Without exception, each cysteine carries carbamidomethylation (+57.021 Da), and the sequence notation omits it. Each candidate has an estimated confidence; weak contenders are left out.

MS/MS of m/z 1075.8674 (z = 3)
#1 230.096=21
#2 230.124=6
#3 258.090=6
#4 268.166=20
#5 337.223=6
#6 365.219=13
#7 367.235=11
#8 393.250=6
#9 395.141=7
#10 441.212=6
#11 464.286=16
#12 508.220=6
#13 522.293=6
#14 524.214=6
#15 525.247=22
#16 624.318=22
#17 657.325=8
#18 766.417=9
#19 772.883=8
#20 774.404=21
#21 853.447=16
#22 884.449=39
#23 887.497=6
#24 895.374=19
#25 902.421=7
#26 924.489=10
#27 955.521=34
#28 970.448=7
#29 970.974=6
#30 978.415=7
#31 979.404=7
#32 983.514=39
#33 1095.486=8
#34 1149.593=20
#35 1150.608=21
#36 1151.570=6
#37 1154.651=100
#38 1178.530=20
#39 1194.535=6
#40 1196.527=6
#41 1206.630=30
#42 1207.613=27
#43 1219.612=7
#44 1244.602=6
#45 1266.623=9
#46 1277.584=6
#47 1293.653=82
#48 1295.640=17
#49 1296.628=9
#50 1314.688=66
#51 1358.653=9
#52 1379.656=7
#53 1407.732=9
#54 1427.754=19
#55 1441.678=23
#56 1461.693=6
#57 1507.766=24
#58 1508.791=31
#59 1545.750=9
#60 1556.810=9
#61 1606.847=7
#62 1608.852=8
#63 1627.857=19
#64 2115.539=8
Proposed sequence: CPPGIVPACHNSIDTVTISGPQASMLEFVK (confidence 0.90)
Monoisotopic mass: 3224.5668 Da | Precursor error: +4.2 ppm | Matched intensity: 36% | Cleavages seen: 14 of 29 | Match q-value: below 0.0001 | Measured neutral mass: 3224.580 Da | Residues whose order the peaks leave open: C1-P2, P3-G4, P7-T15, T17-I18, P21-Q22, M25-L26, F28-K30
Fragment annotation:
230.096,a2
258.090,b2
268.166,int. PGI
365.219,int. PPGI
367.235,int. PGIV
393.250,y3
464.286,int. PPGIV
522.293,y4
525.247,b5
624.318,b6
766.417,y6
774.404,b8-H2O
853.447,y7
924.489,y8
1149.593,y10
1151.570,b22++
1206.630,y11
1244.602,y23-NH3++
1293.653,y12
1407.732,y26++
1507.766,y14
1606.847,y15

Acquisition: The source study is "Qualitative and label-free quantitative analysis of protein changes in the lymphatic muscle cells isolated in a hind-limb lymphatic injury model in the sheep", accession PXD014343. The analysed material came from Ovis aries. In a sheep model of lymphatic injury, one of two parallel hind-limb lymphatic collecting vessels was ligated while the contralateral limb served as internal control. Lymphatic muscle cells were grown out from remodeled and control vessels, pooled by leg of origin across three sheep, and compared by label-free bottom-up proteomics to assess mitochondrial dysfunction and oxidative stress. The sample: material: primary lymphatic muscle cells (cultured); medium: DMEM high glucose with 10% fetal bovine serum; pooling: cells pooled from three sheep by leg of origin. Cleaved with trypsin. The instrument in this experiment was Q Exactive.